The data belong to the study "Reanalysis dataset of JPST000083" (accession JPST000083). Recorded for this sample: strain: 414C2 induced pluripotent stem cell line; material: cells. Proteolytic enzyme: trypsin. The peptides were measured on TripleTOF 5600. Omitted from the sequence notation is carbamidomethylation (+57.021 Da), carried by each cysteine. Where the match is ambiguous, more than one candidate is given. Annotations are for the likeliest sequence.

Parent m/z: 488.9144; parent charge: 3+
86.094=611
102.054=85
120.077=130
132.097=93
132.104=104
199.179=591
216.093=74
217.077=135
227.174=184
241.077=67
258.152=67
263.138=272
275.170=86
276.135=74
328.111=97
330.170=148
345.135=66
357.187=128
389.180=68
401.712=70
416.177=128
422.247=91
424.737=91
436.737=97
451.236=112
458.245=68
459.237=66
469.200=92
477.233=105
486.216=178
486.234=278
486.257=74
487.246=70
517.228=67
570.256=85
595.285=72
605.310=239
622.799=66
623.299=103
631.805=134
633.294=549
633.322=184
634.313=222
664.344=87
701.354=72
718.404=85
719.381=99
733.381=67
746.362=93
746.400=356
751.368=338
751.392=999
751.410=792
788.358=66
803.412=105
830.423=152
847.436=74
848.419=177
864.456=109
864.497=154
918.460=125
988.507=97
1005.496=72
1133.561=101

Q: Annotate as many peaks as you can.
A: y1 +L = 132.10; b3 +RAE = 357.19; b4 +E = 486.23; b5 +F = 633.29; b7 +LT = 847.44; b8 +A = 918.46; b9 +S = 1005.50; b10 +Q = 1133.56; b11(2+) +E = 631.81; y7-H2O = 701.35; b4-NH3 = 469.20; b11-H2O(2+) = 622.80; b11-NH3(2+) = 623.30; int. ASQE = 416.18; immonium L/I = 86.09; immonium E = 102.05

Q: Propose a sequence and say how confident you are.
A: RAEEFLTASQEAL
Reliability: confident